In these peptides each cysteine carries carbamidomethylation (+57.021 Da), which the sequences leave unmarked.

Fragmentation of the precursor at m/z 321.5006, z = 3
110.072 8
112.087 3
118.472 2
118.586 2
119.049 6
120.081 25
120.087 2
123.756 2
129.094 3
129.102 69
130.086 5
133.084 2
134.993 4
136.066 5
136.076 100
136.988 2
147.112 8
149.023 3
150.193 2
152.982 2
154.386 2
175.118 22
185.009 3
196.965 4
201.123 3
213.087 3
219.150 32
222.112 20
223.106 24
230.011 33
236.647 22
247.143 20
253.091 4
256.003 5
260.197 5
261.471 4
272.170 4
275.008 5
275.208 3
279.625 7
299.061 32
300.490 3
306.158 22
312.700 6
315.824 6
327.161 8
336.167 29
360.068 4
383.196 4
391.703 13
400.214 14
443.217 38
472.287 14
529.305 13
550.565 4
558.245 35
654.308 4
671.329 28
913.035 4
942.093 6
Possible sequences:
#1 YKLDHMR, almost certain
Modified residues: none | Formula: C42H67N13O11S | Precursor error: -0.4 ppm | Matched intensity: 47% | Bonds covered: 6 of 6 | Taxon: Homo sapiens | Neutral mass: 961.480 Da
Labelled peaks:
110.072 8 immonium H
112.087 3 immonium R-NH3
118.472 2 ?
118.586 2 ?
119.049 6 ?
120.081 25 ?
120.087 2 ?
123.756 2 ?
129.094 3 ?
129.102 69 ?
130.086 5 ?
133.084 2 ?
134.993 4 ?
136.066 5 ?
136.076 100 immonium Y
136.988 2 ?
147.112 8 ?
149.023 3 ?
150.193 2 ?
152.982 2 ?
154.386 2 ?
175.118 22 y1
185.009 3 ?
196.965 4 ?
201.123 3 ?
213.087 3 ?
219.150 32 ?
222.112 20 y3++
223.106 24 ?
230.011 33 ?
236.647 22 ?
247.143 20 ?
253.091 4 int(DH)
256.003 5 ?
260.197 5 ?
261.471 4 ?
272.170 4 ?
275.008 5 ?
275.208 3 ?
279.625 7 y4++
299.061 32 ?
300.490 3 ?
306.158 22 y2
312.700 6 ?
315.824 6 parent-NH3+++
327.161 8 y5-H2O++
336.167 29 y5++
360.068 4 ?
383.196 4 ?
391.703 13 y6-NH3++
400.214 14 y6++
443.217 38 y3
472.287 14 ?
529.305 13 ?
550.565 4 ?
558.245 35 y4
654.308 4 ?
671.329 28 y5
913.035 4 ?
942.093 6 ?

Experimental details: Sample: Homo sapiens. Digestion: trypsin. The peptide ions were fragmented by HCD.